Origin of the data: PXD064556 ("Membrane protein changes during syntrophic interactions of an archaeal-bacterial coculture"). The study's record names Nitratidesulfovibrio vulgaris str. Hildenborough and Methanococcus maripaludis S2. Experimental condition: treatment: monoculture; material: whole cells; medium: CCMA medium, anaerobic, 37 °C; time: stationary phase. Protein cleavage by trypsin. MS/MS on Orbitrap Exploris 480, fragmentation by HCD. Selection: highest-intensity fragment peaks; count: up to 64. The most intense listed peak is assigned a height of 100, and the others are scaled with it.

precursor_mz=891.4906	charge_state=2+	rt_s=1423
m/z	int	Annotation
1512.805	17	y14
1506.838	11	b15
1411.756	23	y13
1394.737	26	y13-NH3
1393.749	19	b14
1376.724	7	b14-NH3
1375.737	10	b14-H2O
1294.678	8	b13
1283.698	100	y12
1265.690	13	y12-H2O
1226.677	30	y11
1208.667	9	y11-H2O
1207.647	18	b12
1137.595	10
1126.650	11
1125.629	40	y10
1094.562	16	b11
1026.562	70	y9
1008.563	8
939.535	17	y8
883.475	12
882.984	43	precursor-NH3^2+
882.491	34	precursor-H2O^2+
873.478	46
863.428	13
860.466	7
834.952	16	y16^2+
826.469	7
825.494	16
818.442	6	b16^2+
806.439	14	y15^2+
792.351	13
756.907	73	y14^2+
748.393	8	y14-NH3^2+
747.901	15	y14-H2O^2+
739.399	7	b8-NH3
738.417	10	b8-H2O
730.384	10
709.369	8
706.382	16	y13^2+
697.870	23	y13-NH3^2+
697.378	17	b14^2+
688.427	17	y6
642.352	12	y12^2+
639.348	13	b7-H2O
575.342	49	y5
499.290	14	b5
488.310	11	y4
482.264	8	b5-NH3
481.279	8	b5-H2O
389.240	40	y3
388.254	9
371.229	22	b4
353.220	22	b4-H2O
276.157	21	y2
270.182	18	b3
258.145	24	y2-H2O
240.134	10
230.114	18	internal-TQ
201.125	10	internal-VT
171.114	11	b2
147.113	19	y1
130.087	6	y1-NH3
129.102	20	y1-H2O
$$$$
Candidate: LGVTQGTVSNHISVLEK 0.99
Mods: none
Chemical formula: C77H132N22O26
Calculated monoisotopic mass: 1780.9683 Da
Mass error: -0.9 ppm
Explained intensity: 86%
Bond coverage: 15 of 16
Taxon: Methanococcus maripaludis
Stretches of unproven order: N10-H11